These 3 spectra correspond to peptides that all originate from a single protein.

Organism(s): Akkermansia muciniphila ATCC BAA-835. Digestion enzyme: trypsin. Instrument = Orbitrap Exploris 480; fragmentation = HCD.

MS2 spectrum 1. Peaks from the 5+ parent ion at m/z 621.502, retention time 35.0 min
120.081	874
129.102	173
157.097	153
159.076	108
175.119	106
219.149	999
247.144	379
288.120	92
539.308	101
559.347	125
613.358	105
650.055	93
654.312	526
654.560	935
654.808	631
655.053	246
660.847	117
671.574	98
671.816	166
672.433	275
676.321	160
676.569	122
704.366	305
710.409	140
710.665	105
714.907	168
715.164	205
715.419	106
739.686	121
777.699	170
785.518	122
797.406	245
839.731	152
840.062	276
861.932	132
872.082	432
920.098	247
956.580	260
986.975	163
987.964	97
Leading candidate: FVVGSPWDDKSYEWSNEHVNLPWRR (confident)
Fragment matches:
- immonium F, 120.081
- VG-28 internal, 129.102
- VG internal, 157.097
- y1, 175.119
- a2, 219.149
- b2, 247.144
- y8^2, 539.308
- y10^2, 660.847
- y11^2, 704.366
- y5-17, 710.409
- y18^3, 777.699
- y12^2, 797.406
- y19^3, 839.731
- y19^3 M+1, 840.062
- y13^2, 861.932
- y20^3, 872.082
- y22^3, 920.098
- y15^2, 986.975
Probable co-eluting peptide: TGEGNLLDLAIK, charge 2, m/z 622.35; its peaks: b2 159.076, b3 288.120, y5 559.347, y6 672.433, y7 785.518, y9 956.580

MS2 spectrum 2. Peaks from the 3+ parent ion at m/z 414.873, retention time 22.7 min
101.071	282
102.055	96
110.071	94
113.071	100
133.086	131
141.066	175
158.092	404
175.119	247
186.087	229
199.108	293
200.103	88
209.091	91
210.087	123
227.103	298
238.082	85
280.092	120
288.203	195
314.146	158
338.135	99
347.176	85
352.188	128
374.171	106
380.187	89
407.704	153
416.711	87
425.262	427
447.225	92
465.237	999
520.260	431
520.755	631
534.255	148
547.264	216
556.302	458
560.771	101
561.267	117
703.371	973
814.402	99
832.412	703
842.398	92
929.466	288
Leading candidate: NAQPEFMHLR (confident)
Fragment matches:
- immonium Q, 101.071
- immonium E, 102.055
- immonium H, 110.071
- a2, 158.092
- y1, 175.119
- b2, 186.087
- PE-28 internal, 199.108
- AQ internal, 200.103
- PE-18 internal, 209.091
- PE internal, 227.103
- y2, 288.203
- b3, 314.146
- y5^2, 352.188
- PEF internal, 374.171
- y6-18^2, 407.704
- y6^2, 416.711
- y3, 425.262
- y7^2, 465.237
- y8-18^2, 520.260
- y8-17^2, 520.755
- y4, 556.302
- y5, 703.371
- y6-18, 814.402
- y6, 832.412
- y7, 929.466

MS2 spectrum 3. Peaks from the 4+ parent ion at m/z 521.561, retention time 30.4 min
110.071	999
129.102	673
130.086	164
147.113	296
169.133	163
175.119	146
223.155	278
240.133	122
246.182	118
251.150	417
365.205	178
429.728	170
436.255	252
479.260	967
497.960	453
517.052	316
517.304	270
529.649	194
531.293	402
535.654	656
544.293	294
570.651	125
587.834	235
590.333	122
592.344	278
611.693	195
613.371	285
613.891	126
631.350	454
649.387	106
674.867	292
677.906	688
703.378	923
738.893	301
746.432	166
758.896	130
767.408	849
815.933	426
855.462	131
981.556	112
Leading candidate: HLLDIHELLRVTGPDKVK (fairly confident)
Fragment matches:
- immonium H, 110.071
- y1-18, 129.102
- y1-17, 130.086
- y1, 147.113
- a2, 223.155
- b4^2, 240.133
- y2, 246.182
- b2, 251.150
- b6^2, 365.205
- b7^2, 429.728
- b4, 479.260
- y13^3, 497.960
- parent-18^4, 517.052
- parent-17^4, 517.304
- y14^3, 535.654
- b15^3, 570.651
- b5, 592.344
- y16^3, 611.693
- y17^3, 649.387
- y12^2, 677.906
- y13^2, 746.432
- b15^2, 855.462

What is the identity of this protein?
Tetratricopeptide TPR_2 repeat protein (Amuc_0025, B2UL83).

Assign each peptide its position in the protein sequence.
HLLDIHELLRVTGPDKVK (117-134), FVVGSPWDDKSYEWSNEHVNLPWRR (252-276), NAQPEFMHLR (761-770).

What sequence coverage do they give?
Coverage = 53/777 residues = 7%.